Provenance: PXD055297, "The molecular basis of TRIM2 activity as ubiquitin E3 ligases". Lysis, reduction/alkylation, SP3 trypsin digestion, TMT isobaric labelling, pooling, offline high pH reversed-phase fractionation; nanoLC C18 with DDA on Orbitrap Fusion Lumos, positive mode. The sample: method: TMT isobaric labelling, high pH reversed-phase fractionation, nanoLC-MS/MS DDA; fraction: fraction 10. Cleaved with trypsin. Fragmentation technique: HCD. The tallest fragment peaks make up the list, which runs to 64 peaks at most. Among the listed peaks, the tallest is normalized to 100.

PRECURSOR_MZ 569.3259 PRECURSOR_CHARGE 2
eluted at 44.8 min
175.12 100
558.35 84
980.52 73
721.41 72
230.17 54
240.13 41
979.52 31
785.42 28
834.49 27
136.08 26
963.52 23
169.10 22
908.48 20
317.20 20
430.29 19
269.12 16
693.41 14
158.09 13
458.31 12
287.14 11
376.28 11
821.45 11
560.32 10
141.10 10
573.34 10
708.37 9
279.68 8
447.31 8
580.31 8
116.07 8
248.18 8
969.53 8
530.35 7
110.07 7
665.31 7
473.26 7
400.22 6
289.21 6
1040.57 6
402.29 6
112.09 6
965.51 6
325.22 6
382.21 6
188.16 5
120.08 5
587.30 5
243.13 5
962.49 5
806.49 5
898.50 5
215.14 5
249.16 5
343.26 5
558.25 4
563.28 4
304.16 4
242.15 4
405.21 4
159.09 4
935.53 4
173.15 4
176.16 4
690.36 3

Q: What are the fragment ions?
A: 175.12 [y1 +R] | 304.16 [y2 +E] | 580.31 [y4 +YL] | 708.37 [y5 +Q] | 821.45 [y6 +L] | 317.20 [b1 +[TMT6plex]-S] | 430.29 [b2 +L] | 558.35 [b3 +Q] | 721.41 [b4 +Y] | 834.49 [b5 +L] | 158.09 [y1-NH3] | 287.14 [y2-NH3] | 400.22 [y3-NH3] | 563.28 [y4-NH3] | 690.36 [y5-H2O] | 289.21 [a1] | 402.29 [a2] | 530.35 [a3] | 693.41 [a4] | 806.49 [a5] | 560.32 [precursor-H2O²⁺] | 215.14 [int(LE-CO)] | 242.15 [int(LQ)] | 243.13 [int(LE)] | 405.21 [int(LQY)] | 112.09 [immonium R-NH3] | 136.08 [immonium Y] | 230.17 [intact tag]

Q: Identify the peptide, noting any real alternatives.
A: [TMT6plex]-SLQYLER - 0.95

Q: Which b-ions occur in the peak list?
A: b1, b2, b3, b4 and b5.

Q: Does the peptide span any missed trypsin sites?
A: Missed sites: 0.